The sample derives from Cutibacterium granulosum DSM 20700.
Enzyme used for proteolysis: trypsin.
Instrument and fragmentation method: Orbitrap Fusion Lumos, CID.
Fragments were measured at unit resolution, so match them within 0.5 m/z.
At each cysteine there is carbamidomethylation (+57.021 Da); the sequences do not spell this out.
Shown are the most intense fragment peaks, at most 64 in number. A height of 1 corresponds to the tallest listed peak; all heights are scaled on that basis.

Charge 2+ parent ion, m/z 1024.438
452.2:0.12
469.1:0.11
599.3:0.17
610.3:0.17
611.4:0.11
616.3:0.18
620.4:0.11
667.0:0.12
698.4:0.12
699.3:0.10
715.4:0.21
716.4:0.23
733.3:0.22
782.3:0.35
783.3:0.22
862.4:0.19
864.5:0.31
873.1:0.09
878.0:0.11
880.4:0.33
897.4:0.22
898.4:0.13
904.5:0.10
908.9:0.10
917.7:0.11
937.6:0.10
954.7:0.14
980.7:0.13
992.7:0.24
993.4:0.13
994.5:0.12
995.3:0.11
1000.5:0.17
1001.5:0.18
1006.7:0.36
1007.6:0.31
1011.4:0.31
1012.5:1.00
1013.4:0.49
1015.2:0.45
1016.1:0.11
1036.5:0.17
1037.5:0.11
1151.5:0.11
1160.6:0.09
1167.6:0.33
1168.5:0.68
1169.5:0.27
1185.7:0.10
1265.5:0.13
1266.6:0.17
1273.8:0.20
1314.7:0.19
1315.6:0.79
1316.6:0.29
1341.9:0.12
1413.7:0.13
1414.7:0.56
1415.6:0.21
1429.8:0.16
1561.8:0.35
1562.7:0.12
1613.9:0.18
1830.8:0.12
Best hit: NVDGTFVM[Oxidation]GVN[Deamidated]DGDYDNAK
Estimated probability: 60%
Competing matches: NVDGTFVM[Oxidation]GVNDGDYDN[Deamidated]AK [35%]
The peaks do not settle the modification site.
Species: Cutibacterium granulosum
Peak identities, taking the likeliest candidate: b5-H2O (469.1), y5 (610.3), b6-H2O (616.3), b7-H2O (715.4), b7-NH3 (716.4), b7 (733.3), y7 (782.3), y7 isotope (783.3), b8-H2O (862.4), b8 (880.4), y8 (897.4), y8 isotope (898.4), y9 (1012.5), y9 isotope (1013.4), p-H2O(2+) (1015.2), b10 (1036.5), b10 isotope (1037.5), b11 (1151.5), y11 (1168.5), y11 isotope (1169.5), b12 (1266.6), y12 (1315.6), y12 isotope (1316.6), y13 (1414.7), y13 isotope (1415.6), y14 (1561.8), y14 isotope (1562.7), b17 (1830.8)